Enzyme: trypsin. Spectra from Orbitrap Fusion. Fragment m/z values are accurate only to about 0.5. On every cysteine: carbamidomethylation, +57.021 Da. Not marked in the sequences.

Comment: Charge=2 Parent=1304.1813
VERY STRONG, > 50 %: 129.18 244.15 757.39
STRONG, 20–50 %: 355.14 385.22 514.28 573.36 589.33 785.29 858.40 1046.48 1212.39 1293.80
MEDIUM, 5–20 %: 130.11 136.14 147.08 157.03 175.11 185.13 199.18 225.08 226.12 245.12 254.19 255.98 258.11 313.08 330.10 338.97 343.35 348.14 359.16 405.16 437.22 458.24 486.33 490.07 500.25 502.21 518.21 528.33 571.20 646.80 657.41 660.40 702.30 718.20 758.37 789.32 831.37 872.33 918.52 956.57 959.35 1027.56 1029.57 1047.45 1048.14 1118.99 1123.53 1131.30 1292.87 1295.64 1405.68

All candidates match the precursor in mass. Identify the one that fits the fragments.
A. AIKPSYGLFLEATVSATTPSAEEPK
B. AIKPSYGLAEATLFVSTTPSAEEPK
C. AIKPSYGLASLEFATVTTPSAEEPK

It's B: AIKPSYGLAEATLFVSTTPSAEEPK. Compare the matched b and y ions: 12 for A, 16 for B and 11 for C.

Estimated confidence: 0.99
Marked peaks:
ion	m/z
y1-H2O+	129.18
imm(Y)	136.14
y1+	147.08
a2+	157.03
b2+	185.13
y2-H2O+	226.12
y2+	244.15
b3+	313.08
y3-H2O+	355.14
y4+	502.21
y5+	573.36
y12++	646.80
b6+ or y6+	660.40
y7+	757.39
y7+ iso1	758.37
y15++	789.32
y8+	858.40
y9+	959.35
y10+	1046.48
y10+ iso1	1047.45
y23++	1212.39
y13+	1405.68